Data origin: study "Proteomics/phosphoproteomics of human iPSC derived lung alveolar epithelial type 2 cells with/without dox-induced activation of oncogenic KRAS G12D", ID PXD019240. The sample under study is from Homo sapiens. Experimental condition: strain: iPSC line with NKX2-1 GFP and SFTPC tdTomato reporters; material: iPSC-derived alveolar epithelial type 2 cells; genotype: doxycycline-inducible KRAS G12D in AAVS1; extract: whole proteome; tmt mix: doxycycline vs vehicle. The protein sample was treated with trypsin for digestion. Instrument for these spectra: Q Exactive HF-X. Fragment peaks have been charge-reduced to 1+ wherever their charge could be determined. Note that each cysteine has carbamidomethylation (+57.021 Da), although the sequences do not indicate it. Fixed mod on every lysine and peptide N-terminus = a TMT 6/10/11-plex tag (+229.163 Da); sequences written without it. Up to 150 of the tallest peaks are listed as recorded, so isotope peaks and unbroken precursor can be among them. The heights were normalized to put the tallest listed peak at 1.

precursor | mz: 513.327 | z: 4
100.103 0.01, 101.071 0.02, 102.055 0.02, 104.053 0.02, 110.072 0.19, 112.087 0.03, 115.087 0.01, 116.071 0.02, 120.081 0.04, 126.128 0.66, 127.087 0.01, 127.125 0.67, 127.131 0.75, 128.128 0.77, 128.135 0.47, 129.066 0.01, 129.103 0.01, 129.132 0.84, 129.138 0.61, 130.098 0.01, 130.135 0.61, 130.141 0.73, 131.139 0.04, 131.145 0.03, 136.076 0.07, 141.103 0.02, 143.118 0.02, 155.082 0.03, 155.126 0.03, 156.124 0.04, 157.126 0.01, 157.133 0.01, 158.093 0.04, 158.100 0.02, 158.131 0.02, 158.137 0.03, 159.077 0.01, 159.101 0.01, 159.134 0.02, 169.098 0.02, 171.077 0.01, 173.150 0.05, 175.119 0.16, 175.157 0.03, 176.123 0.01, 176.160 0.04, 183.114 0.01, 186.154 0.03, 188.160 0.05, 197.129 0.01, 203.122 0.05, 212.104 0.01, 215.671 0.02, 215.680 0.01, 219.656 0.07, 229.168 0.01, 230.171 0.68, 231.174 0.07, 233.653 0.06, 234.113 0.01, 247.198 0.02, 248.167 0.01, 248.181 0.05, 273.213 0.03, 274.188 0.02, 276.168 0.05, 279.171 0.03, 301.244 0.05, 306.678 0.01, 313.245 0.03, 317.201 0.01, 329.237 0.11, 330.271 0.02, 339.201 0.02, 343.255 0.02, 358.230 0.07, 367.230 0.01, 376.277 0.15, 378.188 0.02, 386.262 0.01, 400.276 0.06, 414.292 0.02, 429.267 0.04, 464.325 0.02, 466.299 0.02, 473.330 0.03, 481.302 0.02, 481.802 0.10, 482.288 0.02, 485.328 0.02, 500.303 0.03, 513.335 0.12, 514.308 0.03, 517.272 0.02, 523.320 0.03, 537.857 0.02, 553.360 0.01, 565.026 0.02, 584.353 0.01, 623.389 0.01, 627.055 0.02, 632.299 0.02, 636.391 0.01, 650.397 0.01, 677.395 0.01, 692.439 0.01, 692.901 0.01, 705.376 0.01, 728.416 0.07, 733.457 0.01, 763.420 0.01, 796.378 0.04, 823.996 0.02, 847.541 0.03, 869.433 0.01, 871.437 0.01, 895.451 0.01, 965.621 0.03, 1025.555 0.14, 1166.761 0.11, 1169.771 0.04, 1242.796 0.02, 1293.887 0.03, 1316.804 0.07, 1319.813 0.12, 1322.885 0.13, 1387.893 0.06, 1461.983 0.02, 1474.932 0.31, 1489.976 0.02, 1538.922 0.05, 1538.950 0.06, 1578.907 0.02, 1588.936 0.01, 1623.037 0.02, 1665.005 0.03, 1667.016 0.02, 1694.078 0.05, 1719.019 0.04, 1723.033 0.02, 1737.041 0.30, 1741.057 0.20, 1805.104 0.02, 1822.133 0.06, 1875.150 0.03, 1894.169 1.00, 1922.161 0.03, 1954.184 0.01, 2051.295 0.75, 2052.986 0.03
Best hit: QAAIDKMTKK
Confidence: very likely
Matched intensity: 54%
Bonds covered: 6 of 9
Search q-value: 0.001
Protein's organism: Homo sapiens
Fragment annotation:
y1 376.277
y4 965.621
y5 1322.885
y9 3+ 565.026
b1 358.230
b2 429.267
b3 500.303
b5 728.416
imm(Q) 101.071
imm(M) 104.053
intact tag 230.171
reporter ion 126.128
reporter ion 127.125
reporter ion 127.131
reporter ion 128.128
reporter ion 128.135
reporter ion 129.132
reporter ion 129.138
reporter ion 130.135
reporter ion 130.141
reporter ion 131.139
reporter ion 131.145
intact tag M+1 231.174